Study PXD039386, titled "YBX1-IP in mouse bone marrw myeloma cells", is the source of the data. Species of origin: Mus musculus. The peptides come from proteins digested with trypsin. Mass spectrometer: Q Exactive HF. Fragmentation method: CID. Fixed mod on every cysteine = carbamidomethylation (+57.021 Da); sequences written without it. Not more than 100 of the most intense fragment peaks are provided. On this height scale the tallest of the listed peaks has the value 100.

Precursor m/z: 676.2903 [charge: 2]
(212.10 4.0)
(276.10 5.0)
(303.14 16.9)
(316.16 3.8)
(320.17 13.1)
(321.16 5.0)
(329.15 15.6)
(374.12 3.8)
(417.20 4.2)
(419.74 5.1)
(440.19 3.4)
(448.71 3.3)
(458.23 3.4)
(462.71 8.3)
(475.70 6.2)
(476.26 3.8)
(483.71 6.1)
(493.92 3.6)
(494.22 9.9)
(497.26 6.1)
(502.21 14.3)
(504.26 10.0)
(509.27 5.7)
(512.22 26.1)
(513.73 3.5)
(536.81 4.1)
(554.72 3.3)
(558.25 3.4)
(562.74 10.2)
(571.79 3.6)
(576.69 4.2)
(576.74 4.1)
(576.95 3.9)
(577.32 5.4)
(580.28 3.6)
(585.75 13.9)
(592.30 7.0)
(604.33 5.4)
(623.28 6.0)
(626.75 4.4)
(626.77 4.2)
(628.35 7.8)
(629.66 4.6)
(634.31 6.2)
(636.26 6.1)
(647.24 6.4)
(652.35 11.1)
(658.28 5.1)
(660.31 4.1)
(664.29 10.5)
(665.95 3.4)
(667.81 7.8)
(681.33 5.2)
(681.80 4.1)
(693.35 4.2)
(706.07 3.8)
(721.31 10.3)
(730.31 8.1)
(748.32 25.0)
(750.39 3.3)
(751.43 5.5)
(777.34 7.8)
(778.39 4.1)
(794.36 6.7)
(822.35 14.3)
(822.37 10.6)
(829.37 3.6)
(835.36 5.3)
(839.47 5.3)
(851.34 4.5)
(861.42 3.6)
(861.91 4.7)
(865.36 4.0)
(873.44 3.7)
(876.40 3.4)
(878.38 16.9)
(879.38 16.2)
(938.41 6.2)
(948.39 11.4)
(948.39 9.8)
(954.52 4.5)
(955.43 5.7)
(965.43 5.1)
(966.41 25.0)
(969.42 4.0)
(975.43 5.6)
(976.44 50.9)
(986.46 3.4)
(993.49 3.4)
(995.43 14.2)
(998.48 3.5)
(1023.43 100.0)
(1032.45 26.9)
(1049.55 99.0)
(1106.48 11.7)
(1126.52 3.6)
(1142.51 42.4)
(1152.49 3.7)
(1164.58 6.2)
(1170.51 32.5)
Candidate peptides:
  YRPSCGTGSGFY, probability 0.99
Modified residues: only the fixed ones
Molecular formula: C59H82N16O19S
Intensity explained: 39%
Bonds covered: 9 of 11
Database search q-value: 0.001
From protein: Keratin-associated protein (Krtap13-1, Q8K198)
Position in protein: 157-168
Taxon: Mus musculus
Observed mass: 1350.566 Da
Cleavage: one end was not made by the enzyme
Fragment matches: y(2) = 329.15, b(2) = 320.17, b(4) = 504.26, b(5) = 664.29, b(6) = 721.31, b(7) = 822.35, b(8) = 879.38, b(8) 2+ = 440.19, b(9) = 966.41, b(9) 2+ = 483.71, b(10) = 1023.43, b(10) 2+ = 512.22, b(11) = 1170.51, b(11) 2+ = 585.75, b(2)-NH3 = 303.14, b(9)-H2O = 948.39, b(11)-H2O = 1152.49, b(11)-H2O 2+ = 576.74, a(4) = 476.26, a(7) = 794.36, a(10) = 995.43, a(11) = 1142.51